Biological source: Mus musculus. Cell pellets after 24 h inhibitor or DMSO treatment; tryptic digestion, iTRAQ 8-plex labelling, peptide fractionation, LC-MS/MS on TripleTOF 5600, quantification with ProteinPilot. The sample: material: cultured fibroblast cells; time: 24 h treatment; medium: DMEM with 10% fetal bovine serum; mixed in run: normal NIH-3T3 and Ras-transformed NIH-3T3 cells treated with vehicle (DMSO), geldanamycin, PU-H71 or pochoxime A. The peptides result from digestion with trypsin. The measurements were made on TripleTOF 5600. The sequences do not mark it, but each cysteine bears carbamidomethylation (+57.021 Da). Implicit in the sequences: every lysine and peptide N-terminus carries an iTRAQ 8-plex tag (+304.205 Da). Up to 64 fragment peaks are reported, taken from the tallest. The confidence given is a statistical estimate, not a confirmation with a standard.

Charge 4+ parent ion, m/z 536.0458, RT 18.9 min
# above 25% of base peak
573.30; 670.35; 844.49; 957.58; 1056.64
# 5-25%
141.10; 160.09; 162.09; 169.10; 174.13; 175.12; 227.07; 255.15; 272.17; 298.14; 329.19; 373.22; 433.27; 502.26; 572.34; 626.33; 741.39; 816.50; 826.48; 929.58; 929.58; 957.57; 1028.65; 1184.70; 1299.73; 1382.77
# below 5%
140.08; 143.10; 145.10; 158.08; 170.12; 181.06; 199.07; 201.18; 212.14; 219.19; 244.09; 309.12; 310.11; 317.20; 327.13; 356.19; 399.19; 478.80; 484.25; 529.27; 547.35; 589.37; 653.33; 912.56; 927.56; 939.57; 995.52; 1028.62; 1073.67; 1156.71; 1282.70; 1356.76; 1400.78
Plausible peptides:
* QRPASLVQDTAPAETPR, 99%
PTMs: only the fixed ones
Precursor mass error: -0.1 ppm
Share of listed intensity explained: 75%
Organism: Mus musculus
Residues the ladder does not order: P3-S5
Assignments: internal PA-CO (141.10); internal PA (169.10); y1 (175.12); internal QD (244.09); y2-NH3 (255.15); y2 (272.17); internal PAE (298.14); y3-NH3 (356.19); y3 (373.22); internal PAET (399.19); b1 (433.27); y4-H2O (484.25); y4 (502.26); b2-NH3 (572.34); y5 (573.30); b2 (589.37); y6-NH3 (653.33); y6 (670.35); y7 (741.39); a5 (816.50); b5-H2O (826.48); b5 (844.49); a6 (929.58); b6-H2O (939.57); b6 (957.58); a7 (1028.65); b7 (1056.64); a8 (1156.71); b8 (1184.70); b9-NH3 (1282.70); b9 (1299.73); b10-H2O (1382.77); b10 (1400.78)